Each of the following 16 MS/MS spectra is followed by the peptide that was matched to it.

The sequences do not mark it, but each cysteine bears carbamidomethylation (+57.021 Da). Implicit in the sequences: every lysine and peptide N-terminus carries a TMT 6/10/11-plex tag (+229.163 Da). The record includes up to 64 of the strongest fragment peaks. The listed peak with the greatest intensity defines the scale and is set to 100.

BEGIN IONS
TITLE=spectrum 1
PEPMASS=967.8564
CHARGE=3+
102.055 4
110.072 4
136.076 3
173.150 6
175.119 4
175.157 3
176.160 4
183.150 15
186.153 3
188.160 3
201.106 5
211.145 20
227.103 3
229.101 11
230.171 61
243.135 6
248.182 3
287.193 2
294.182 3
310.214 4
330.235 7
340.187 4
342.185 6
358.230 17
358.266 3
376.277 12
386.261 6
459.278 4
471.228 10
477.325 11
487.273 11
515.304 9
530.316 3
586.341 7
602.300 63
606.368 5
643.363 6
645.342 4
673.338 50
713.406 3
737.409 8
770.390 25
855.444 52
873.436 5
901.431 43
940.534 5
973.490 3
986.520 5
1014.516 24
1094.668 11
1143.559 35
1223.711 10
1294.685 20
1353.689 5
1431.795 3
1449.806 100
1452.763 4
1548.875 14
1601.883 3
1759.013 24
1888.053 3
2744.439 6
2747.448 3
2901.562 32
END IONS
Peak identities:
376.28: y1
477.33: y2
606.37: y3
737.41: y4
1094.67: y5
1223.71: y6
1449.81: y8
1548.88: y9
1759.01: y11
1888.05: y12
358.23: b1
487.27: b2
602.30: b3
673.34: b4
770.39: b5
901.43: b6
1014.52: b7
1143.56: b8
1353.69: b10
1452.76: b11
358.27: y1-H2O
1431.80: y8-H2O
330.24: a1
459.28: a2
645.34: a4
873.44: a6
986.52: a7
2901.56: precursor
183.15: internal PL-CO
201.11: internal PM-CO
211.15: internal PL
227.10: internal EP
229.10: internal PM
243.14: internal IE
310.21: internal PLV
340.19: internal IEP
342.19: internal PMI
471.23: internal PMIE
713.41: internal PEEK
973.49: internal PEEKME
102.06: imm(E)
230.17: whole tag
Possible identities: {"QEDAPMIEPLVPEEKMETK": 0.99}
Modified residues: only the fixed ones; Intensity explained: 81%; Bond coverage: 16 of 18; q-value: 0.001; Protein: Isoform 2 of Band 4.1-like protein 3 (EPB41L3, Q9Y2J2-2); Order not fixed by the main ion series: P9-L10, P12-E13

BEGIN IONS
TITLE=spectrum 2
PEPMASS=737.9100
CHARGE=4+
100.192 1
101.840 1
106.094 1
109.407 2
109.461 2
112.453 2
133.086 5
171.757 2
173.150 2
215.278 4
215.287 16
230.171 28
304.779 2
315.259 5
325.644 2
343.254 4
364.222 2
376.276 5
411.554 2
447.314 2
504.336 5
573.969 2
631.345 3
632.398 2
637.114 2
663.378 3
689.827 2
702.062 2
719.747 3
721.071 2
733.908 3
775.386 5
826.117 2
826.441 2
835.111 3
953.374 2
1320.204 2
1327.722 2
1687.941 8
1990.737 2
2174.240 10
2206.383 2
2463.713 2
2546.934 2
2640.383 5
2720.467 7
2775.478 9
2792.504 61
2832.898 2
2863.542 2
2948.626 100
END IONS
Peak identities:
376.28: y1
447.31: y2
504.34: y3
632.40: y5
1687.94: y13
2174.24: y15
343.25: b1
775.39: b5
631.35: b7++
315.26: a1
2948.63: precursor
230.17: whole tag
Possible identities: {"LMGEDEKPAAKENSEGAGAK": 0.90}
Modified residues: only the fixed ones; Intensity explained: 51%; Bond coverage: 7 of 19; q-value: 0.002; Protein: Prefoldin subunit 2 (PFDN2, Q9UHV9); Order not fixed by the main ion series: M2-D5, E6-K7, P8-E15, G16-A17

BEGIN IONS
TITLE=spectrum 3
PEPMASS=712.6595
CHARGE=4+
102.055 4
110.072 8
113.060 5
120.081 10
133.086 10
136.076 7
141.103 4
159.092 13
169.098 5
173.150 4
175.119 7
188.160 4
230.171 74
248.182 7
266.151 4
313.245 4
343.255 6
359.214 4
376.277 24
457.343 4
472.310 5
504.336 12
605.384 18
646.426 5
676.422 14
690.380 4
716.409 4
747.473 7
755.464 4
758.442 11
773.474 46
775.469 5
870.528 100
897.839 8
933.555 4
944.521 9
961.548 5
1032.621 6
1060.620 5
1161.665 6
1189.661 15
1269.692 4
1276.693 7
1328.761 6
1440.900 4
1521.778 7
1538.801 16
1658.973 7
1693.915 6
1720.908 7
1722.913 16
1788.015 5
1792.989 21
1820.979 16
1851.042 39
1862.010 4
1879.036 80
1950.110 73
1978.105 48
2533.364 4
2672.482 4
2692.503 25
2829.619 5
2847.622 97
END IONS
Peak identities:
376.28: y1
504.34: y2
605.38: y3
676.42: y4
773.47: y5
870.53: y6
1440.90: y10
1658.97: y12
1788.02: y13
646.43: b3
775.47: b4
961.55: b5
1060.62: b6
1189.66: b7
1276.69: b8
1521.78: b11
1879.04: b12
1978.11: b13
755.46: y5-H2O
472.31: b2-H2O
758.44: b4-NH3
944.52: b5-NH3
1862.01: b12-NH3
747.47: a4
933.56: a5
1032.62: a6
1161.67: a7
1851.04: a12
1950.11: a13
2847.62: precursor
141.10: internal PA-CO
169.10: internal PA
266.15: internal PPA
102.06: imm(E)
120.08: imm(F)
159.09: imm(W)
230.17: whole tag
Possible identities: {"FLREWVESMGGKVPPATQK": 0.99}
Modified residues: only the fixed ones; Intensity explained: 78%; Bond coverage: 15 of 18; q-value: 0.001; Order not fixed by the main ion series: F1-R3

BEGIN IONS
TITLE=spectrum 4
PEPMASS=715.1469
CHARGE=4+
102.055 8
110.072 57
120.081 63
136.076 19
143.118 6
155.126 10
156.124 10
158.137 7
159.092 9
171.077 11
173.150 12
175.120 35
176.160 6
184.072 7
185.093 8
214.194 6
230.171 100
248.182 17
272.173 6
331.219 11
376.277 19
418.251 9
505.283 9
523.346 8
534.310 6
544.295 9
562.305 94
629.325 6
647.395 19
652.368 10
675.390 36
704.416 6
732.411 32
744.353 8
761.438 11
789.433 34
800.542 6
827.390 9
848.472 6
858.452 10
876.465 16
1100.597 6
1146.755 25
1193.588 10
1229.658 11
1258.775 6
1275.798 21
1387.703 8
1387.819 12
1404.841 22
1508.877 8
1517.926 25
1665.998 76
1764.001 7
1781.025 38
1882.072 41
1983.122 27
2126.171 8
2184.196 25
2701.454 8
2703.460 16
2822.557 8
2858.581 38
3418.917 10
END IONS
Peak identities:
175.12: y1
1146.76: y5
1275.80: y6
1404.84: y7
1517.93: y8
2126.17: y14
331.22: b1
418.25: b2
505.28: b3
562.31: b4
675.39: b5
732.41: b6
789.43: b7
876.47: b8
1193.59: b11
1258.78: y6-NH3
1387.82: y7-NH3
544.30: b4-H2O
858.45: b8-H2O
534.31: a4
647.40: a5
704.42: a6
761.44: a7
848.47: a8
102.06: imm(E)
120.08: imm(F)
159.09: imm(W)
230.17: whole tag
Possible identities: {"TSSGLGGSTTDFLEEWKAKR": 0.99}
Modified residues: only the fixed ones; Intensity explained: 53%; Bond coverage: 14 of 19; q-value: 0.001; Protein: PRKC apoptosis WT1 regulator protein (PAWR, Q96IZ0); Order not fixed by the main ion series: T9-D11, W16-K19

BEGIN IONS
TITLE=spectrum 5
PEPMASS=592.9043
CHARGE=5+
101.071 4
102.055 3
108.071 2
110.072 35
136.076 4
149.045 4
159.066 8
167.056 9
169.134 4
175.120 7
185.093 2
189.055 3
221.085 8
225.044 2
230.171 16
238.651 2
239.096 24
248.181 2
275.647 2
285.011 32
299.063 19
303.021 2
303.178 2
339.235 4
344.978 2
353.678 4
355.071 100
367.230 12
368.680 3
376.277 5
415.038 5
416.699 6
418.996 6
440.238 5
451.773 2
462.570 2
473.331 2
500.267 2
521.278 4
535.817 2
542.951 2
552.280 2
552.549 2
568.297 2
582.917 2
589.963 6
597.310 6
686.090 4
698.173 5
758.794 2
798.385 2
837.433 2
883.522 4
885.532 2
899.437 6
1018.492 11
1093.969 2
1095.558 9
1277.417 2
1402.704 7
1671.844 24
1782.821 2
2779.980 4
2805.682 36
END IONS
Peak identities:
175.12: y1
303.18: y3
440.24: y4
568.30: y5
798.39: y7
899.44: y8
1095.56: y10
367.23: b1
353.68: b4++
1671.84: b14
416.70: b6-H2O++
1018.49: b8-H2O
339.24: a1
101.07: imm(Q)
102.06: imm(E)
110.07: imm(H)
230.17: whole tag
Possible identities: {"HHSDGSVSLSGHLQPPPVTTEQHGAR": 0.90}
Modified residues: only the fixed ones; Intensity explained: 30%; Bond coverage: 10 of 25; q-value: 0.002; Protein: Tapasin (TAPBP, O15533); Order not fixed by the main ion series: H2-D4, G5-Q14, P17-V18, T20-E21, G24-A25

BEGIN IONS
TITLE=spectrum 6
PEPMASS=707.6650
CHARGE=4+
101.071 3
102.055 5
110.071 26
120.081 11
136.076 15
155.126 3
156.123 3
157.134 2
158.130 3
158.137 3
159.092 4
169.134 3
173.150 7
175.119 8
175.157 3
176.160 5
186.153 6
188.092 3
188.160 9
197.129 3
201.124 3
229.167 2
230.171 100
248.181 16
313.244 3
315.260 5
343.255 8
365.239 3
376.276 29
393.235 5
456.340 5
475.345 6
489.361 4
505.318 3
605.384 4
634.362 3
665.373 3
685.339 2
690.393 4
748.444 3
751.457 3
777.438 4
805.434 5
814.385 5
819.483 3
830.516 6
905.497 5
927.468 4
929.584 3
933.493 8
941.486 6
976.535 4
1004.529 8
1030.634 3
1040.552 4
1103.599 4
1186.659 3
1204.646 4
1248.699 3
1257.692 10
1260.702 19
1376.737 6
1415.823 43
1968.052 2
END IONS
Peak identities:
376.28: y1
605.38: y4
1186.66: y15++
343.26: b1
456.34: b2
748.44: b4
819.48: b5
315.26: a1
102.06: imm(E)
136.08: imm(Y)
230.17: whole tag
Possible identities: {"LLYEALVDCKKSDAASK": 0.90}
Modified residues: only the fixed ones; Intensity explained: 36%; Bond coverage: 6 of 16; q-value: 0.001; Protein: Eukaryotic translation initiation factor 3 subunit M (EIF3M, Q7L2H7); Order not fixed by the main ion series: Y3-E4, L6-D13, A14-S16

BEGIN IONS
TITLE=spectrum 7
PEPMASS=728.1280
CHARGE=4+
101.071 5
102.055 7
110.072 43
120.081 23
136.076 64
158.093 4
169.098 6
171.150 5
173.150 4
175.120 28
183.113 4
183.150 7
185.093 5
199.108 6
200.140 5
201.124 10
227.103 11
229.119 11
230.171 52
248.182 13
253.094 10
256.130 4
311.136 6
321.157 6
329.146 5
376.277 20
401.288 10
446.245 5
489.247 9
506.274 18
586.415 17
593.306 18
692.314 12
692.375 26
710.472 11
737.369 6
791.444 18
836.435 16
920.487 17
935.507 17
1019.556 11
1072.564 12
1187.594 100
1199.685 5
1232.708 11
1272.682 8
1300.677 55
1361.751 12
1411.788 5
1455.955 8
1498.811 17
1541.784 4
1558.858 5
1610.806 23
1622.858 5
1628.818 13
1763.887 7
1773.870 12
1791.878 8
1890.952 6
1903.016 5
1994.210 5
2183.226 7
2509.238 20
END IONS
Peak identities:
175.12: y1
506.27: y4
593.31: y5
692.38: y6
791.44: y7
920.49: y8
1019.56: y9
446.25: b2
737.37: b5
836.44: b6
935.51: b7
1072.56: b8
1187.59: b9
1300.68: b10
1541.78: b13
1628.82: b14
1791.88: b15
1890.95: b16
158.09: y1-NH3
321.16: y2-NH3
489.25: y4-NH3
1610.81: b14-H2O
1773.87: b15-H2O
1272.68: a10
1763.89: a15
169.10: internal PA
185.09: internal PS
201.12: internal DI-CO
229.12: internal DI
253.09: internal HD
256.13: internal SPA
329.15: internal PSGS
102.06: imm(E)
110.07: imm(H)
120.08: imm(F)
136.08: imm(Y)
230.17: whole tag
Possible identities: {"TDGSFVVHDIPSGSYVVEVVSPAYR": 0.99}
Modified residues: only the fixed ones; Intensity explained: 74%; Bond coverage: 17 of 24; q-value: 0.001; Protein: Endoplasmic reticulum membrane protein complex subunit 7 (EMC7, Q9NPA0); Order not fixed by the main ion series: T1-D2, G3-F5, P11-G13, P22-Y24

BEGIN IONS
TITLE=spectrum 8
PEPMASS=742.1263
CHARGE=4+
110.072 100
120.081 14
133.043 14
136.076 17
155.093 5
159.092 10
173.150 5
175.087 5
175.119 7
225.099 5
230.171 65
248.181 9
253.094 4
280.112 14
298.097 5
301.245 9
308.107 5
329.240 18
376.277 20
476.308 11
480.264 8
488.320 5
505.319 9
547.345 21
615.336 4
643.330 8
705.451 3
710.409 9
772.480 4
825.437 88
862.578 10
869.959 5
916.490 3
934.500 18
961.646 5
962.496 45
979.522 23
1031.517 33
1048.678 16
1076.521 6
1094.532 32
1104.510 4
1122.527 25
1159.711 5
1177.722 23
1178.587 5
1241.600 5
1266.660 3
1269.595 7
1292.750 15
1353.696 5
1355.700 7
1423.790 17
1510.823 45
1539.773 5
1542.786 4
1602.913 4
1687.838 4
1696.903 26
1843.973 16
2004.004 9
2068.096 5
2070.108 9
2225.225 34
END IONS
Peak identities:
376.28: y1
505.32: y2
862.58: y3
961.65: y4
1048.68: y5
1177.72: y6
1292.75: y7
1423.79: y8
1510.82: y9
1696.90: y10
1843.97: y11
2004.00: y12
329.24: b1
476.31: b2
547.35: b3
710.41: b4
825.44: b5
962.50: b6
1122.53: b7
1269.60: b8
1159.71: y6-H2O
1104.51: b7-H2O
301.25: a1
934.50: a6
1094.53: a7
1241.60: a8
225.10: internal DH-CO
253.09: internal DH
280.11: internal CF-CO
298.10: internal HC
308.11: internal CF
110.07: imm(H)
120.08: imm(F)
133.04: imm(C(cam))
136.08: imm(Y)
159.09: imm(W)
230.17: whole tag
Possible identities: {"VFAYDHCFWSMDESVKEK": 0.99}
Modified residues: only the fixed ones; Intensity explained: 78%; Bond coverage: 17 of 17; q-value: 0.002; Protein: Kinesin-like protein KIF13B (KIF13B, Q9NQT8); Order not fixed by the main ion series: none

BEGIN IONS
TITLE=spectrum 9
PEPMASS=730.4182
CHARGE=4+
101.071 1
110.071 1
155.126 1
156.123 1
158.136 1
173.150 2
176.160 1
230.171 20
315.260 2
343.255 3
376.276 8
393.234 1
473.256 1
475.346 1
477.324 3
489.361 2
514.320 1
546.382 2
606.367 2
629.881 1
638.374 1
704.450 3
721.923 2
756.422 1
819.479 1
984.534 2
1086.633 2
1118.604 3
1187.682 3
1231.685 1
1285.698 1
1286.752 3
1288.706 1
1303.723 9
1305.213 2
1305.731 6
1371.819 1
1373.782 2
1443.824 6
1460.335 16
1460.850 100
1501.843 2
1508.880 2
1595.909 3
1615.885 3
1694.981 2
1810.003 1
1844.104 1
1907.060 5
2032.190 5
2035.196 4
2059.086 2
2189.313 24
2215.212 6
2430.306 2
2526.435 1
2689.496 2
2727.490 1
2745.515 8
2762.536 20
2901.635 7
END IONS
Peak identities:
376.28: y1
489.36: y2
704.45: y4
819.48: y5
2526.44: y16
393.23: b1
2215.21: b13
2430.31: b15
101.07: imm(Q)
110.07: imm(H)
230.17: whole tag
Possible identities: {"YAEVAKHKEQNNDSQLK": 0.90}
Modified residues: only the fixed ones; Intensity explained: 15%; Bond coverage: 5 of 16; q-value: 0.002; Protein: Structural maintenance of chromosomes protein 2 (SMC2, O95347); Order not fixed by the main ion series: A2-N12, S14-Q15

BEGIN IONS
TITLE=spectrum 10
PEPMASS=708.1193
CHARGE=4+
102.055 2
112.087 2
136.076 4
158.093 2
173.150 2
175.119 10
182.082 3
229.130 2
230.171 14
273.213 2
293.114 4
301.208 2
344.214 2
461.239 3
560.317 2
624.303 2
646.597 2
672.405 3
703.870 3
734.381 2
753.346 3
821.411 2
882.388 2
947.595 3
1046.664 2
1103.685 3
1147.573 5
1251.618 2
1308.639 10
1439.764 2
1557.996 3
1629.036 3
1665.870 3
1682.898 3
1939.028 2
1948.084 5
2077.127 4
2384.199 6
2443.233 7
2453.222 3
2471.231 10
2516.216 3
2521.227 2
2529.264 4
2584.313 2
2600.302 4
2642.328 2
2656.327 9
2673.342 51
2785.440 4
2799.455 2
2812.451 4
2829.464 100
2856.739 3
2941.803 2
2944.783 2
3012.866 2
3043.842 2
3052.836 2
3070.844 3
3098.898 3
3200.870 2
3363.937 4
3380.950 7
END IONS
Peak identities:
175.12: y1
560.32: y6
734.38: y8
821.41: y9
1147.57: y13
1948.08: y18
2077.13: y19
2529.26: y22
301.21: b1
461.24: b2
624.30: b3
753.35: b4
882.39: b5
1439.76: b8
1682.90: b10
2384.20: b19
2471.23: b20
2584.31: b21
158.09: y1-NH3
229.13: y2-NH3
1665.87: b10-NH3
2453.22: b20-H2O
273.21: a1
2443.23: a20
703.87: precursor-NH3++++
2829.46: precursor
102.06: imm(E)
112.09: imm(R-NH3)
136.08: imm(Y)
230.17: whole tag
Possible identities: {"ACYEESLKSRPGTASSSGGSIAR": 0.99}
Modified residues: only the fixed ones; Intensity explained: 58%; Bond coverage: 14 of 22; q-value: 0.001; Protein: Nuclear receptor corepressor 2 (NCOR2, Q9Y618); Order not fixed by the main ion series: S6-K8, S9-R10, P11-A14

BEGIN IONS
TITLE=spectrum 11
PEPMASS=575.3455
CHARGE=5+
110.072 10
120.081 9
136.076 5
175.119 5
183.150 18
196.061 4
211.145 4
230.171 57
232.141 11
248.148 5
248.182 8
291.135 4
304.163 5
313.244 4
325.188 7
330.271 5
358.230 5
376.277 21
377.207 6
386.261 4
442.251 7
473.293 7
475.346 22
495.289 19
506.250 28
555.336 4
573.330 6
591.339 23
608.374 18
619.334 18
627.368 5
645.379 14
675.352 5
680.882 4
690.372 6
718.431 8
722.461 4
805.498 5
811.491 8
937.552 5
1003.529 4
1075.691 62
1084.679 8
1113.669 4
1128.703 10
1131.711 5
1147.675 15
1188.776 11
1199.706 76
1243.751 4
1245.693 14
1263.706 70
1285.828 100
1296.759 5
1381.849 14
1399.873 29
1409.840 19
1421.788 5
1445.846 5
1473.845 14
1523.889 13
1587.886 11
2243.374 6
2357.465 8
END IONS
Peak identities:
376.28: y1
475.35: y2
718.43: y4
1075.69: y5
1188.78: y6
1285.83: y7
1399.87: y8
377.21: b1
506.25: b2
619.33: b3
690.37: b4
1263.71: b7
680.88: b8++
1473.85: b9
1587.89: b10
1381.85: y8-H2O
442.25: b2-CH4SO
555.34: b3-CH4SO
1084.68: b6-CH4SO
1199.71: b7-CH4SO
1245.69: b7-H2O
1296.76: b8-CH4SO
1409.84: b9-CH4SO
1523.89: b10-CH4SO
591.34: a3
1445.85: a9
183.15: internal PL-CO
211.15: internal PL
325.19: internal PLN
473.29: internal KD
645.38: internal ATKD
811.49: internal PIKQD
230.17: whole tag
Possible identities: {"M[+15.9949]EIATKDPLNPIKQDVK": 0.99}
Modified residues: oxidation on M1; Intensity explained: 77%; Bond coverage: 13 of 16; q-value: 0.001; Protein: Inorganic pyrophosphatase (PPA1, Q15181); Order not fixed by the main ion series: T5-D7, Q14-D15

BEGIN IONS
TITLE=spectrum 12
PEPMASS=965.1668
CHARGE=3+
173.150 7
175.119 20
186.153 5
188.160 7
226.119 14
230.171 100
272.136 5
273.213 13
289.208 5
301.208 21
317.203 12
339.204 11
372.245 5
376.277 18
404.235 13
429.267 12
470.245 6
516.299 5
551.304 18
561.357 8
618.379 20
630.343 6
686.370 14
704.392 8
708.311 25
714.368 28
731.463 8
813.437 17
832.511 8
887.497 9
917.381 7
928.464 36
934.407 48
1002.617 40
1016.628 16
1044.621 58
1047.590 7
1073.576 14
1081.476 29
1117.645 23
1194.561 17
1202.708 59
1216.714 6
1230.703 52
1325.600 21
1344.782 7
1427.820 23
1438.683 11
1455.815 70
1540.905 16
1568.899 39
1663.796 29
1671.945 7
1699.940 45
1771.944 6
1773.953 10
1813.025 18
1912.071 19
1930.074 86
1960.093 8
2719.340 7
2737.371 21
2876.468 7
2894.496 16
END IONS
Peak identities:
175.12: y1
708.31: y6
934.41: y8
1081.48: y9
1194.56: y10
1325.60: y11
1438.68: y12
1663.80: y14
301.21: b1
429.27: b2
516.30: b3
630.34: b4
1044.62: b6
1230.70: b7
1455.82: b9
1568.90: b10
1699.94: b11
1813.03: b12
1960.09: b13
272.14: y2-NH3
917.38: y8-NH3
273.21: a1
1016.63: a6
1202.71: a7
1427.82: a9
1540.91: a10
1671.95: a11
226.12: internal PQ
339.20: internal PQI
470.25: internal PQIM
230.17: whole tag
Possible identities: {"AQSNGKWPQIMIFPEGTCTNR": 0.99}
Modified residues: only the fixed ones; Intensity explained: 61%; Bond coverage: 13 of 20; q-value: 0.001; Protein: Lysophosphatidylcholine acyltransferase 1 (LPCAT1, Q8NF37); Order not fixed by the main ion series: G5-K6, P8-Q9, P14-E15, G16-N20

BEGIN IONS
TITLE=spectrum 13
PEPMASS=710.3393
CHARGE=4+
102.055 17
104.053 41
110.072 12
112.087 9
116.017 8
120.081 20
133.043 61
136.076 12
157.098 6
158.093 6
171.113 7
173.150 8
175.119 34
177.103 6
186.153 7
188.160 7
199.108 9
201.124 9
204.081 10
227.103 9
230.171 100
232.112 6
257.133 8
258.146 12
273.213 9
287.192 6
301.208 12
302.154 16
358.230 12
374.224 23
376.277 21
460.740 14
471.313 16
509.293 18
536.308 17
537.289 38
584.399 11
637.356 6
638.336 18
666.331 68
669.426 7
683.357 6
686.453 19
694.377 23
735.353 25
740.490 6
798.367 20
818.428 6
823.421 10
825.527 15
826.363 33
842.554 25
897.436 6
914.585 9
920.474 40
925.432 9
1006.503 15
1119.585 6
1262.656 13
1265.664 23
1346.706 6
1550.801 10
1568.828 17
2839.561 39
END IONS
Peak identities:
175.12: y1
686.45: y4
842.55: y5
287.19: b1
374.22: b2
537.29: b3
666.33: b4
826.36: b5
925.43: b6
158.09: y1-NH3
669.43: y4-NH3
825.53: y5-NH3
1346.71: y10-NH3
1550.80: y12-NH3
509.29: a3
638.34: a4
798.37: a5
897.44: a6
102.06: imm(E)
104.05: imm(M)
112.09: imm(R-NH3)
120.08: imm(F)
133.04: imm(C(cam))
136.08: imm(Y)
230.17: whole tag
Possible identities: {"GSYECVCADGFTSMSDRPGKR": 0.90}
Modified residues: only the fixed ones; Intensity explained: 55%; Bond coverage: 9 of 20; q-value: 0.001; Protein: Low-density lipoprotein receptor-related protein 2 (LRP2, P98164); Order not fixed by the main ion series: C7-D16, P18-K20

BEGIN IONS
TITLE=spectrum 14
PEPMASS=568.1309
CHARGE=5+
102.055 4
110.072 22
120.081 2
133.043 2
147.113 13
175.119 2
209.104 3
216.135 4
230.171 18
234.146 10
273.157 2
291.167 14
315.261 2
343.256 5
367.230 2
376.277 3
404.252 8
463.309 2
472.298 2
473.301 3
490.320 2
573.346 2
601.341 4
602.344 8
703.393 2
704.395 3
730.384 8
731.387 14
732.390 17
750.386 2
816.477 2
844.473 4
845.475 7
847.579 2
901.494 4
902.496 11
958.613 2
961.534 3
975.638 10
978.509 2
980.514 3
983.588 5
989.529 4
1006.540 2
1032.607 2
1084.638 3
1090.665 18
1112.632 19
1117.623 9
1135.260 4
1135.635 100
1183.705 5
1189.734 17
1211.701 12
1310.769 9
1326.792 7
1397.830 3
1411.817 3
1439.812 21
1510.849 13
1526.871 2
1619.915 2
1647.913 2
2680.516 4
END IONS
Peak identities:
376.28: y1
490.32: y2
847.58: y3
975.64: y4
1090.67: y5
1189.73: y6
1326.79: y7
1397.83: y8
1526.87: y9
367.23: b1
983.59: b4
1112.63: b5
1211.70: b6
1310.77: b7
1439.81: b8
1510.85: b9
1647.91: b10
958.61: y4-NH3
1084.64: a5
1183.71: a6
1411.82: a8
1619.92: a10
102.06: imm(E)
110.07: imm(H)
133.04: imm(C(cam))
230.17: whole tag
Possible identities: {"HCVKEVVEAHVDQKNK": 0.99}
Modified residues: only the fixed ones; Intensity explained: 42%; Bond coverage: 13 of 15; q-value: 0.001; Protein: Glutamine amidotransferase-like class 1 domain-containing protein 3, mitochondrial (GATD3, P0DPI2); Order not fixed by the main ion series: C2-K4

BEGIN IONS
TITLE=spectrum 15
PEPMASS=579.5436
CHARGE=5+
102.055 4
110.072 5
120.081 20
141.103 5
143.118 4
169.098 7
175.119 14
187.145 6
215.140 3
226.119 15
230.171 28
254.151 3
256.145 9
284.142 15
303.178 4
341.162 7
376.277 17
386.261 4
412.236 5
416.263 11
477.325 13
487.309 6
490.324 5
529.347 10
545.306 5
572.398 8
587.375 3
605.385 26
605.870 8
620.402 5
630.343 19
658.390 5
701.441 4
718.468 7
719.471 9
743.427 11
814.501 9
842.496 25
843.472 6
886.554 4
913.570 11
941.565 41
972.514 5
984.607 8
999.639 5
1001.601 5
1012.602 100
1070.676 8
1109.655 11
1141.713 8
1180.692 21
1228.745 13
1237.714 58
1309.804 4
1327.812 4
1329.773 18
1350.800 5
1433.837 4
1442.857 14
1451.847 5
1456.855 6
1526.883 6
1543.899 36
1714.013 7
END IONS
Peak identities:
175.12: y1
303.18: y2
416.26: y3
529.35: y4
658.39: y5
843.47: y7
972.51: y8
1329.77: y9
1442.86: y10
1543.90: y11
1714.01: y13
630.34: b3
743.43: b4
842.50: b5
941.57: b6
1012.60: b7
1109.66: b8
1180.69: b9
1237.71: b10
1350.80: b11
1451.85: b12
1526.88: y11-NH3
1433.84: b12-H2O
814.50: a5
913.57: a6
984.61: a7
141.10: internal AP-CO
169.10: internal AP
187.15: internal IT-CO
215.14: internal IT
226.12: internal PAG
487.31: internal KE
572.40: internal TLK
701.44: internal TLKE
102.06: imm(E)
230.17: whole tag
Possible identities: {"REDLVVAPAGITLKEANEILQR": 0.99}
Modified residues: only the fixed ones; Intensity explained: 71%; Bond coverage: 18 of 21; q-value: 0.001; Protein: Inosine-5'-monophosphate dehydrogenase 2 (IMPDH2, P12268); Order not fixed by the main ion series: R1-D3, A16-N17

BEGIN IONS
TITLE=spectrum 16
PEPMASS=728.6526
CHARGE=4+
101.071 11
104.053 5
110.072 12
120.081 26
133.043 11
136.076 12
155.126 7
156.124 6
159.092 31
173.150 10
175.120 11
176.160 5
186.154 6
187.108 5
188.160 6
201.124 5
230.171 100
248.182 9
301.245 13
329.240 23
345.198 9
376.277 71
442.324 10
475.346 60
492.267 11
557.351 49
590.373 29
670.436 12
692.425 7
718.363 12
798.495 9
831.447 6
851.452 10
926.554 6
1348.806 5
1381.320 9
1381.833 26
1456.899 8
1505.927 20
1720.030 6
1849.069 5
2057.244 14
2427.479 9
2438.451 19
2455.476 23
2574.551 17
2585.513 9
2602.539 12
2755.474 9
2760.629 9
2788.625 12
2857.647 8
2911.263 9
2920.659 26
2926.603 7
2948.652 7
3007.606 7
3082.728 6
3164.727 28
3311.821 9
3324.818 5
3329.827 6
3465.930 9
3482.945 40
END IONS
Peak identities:
175.12: y1
1505.93: y9
1720.03: y11
1849.07: y12
345.20: b1
492.27: b2
718.36: b4
831.45: b5
104.05: imm(M)
120.08: imm(F)
230.17: whole tag
Possible identities: {"DFPELTMEVDGKVESIMKR": 0.90}
Modified residues: only the fixed ones; Intensity explained: 21%; Bond coverage: 8 of 18; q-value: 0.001; Protein: V-type proton ATPase catalytic subunit A (ATP6V1A, P38606); Order not fixed by the main ion series: P3-E4, T6-M7, V9-D10, G11-K18

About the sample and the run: The specimen is from Homo sapiens. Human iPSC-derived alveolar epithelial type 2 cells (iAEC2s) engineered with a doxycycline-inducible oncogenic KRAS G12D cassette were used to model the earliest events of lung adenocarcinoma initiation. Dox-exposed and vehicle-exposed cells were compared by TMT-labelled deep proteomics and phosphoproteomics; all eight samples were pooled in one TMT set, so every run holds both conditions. The enzyme used for digestion was trypsin. Instrument for these spectra: Q Exactive HF-X. Fragments with a clear isotope pattern were recalculated as singly charged ions.